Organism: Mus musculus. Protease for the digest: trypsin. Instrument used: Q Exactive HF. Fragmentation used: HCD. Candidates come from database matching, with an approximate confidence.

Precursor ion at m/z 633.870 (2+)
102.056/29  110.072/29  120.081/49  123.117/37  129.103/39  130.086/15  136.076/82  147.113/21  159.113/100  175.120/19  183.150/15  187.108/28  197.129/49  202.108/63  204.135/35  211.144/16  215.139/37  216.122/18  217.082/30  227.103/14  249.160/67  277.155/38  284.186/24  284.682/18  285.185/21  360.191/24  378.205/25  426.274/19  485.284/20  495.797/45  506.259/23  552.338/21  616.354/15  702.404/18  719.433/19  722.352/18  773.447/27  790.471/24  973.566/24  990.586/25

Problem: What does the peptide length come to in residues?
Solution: Residues: 11.

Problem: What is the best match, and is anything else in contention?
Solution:
1. YLTVAAIFRGR, very strong, 99%

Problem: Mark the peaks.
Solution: immonium F = 120.081 | immonium Y = 136.076 | y1 = 175.120 | int(LT-H2O) = 197.129 | int(LT) = 215.139 | a2 = 249.160 | b2 = 277.155 | b3-H2O = 360.191 | b3 = 378.205 | y9 2+ = 495.797 | y10 2+ = 552.338 | y6-NH3 = 702.404 | y6 = 719.433 | y7-NH3 = 773.447 | y7 = 790.471 | y9-NH3 = 973.566 | y9 = 990.586

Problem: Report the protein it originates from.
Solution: Tubulin beta-2A chain (Tubb2a, Q7TMM9), residues 310 to 320 (shared; other genes: 1).

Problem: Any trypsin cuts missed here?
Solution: The sequence shows 1: after R9.

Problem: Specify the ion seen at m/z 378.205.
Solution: Peak at m/z 378.205, assigned b3: the first 3 residues (YLT), charge 1+.

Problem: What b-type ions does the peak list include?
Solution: b2 and b3.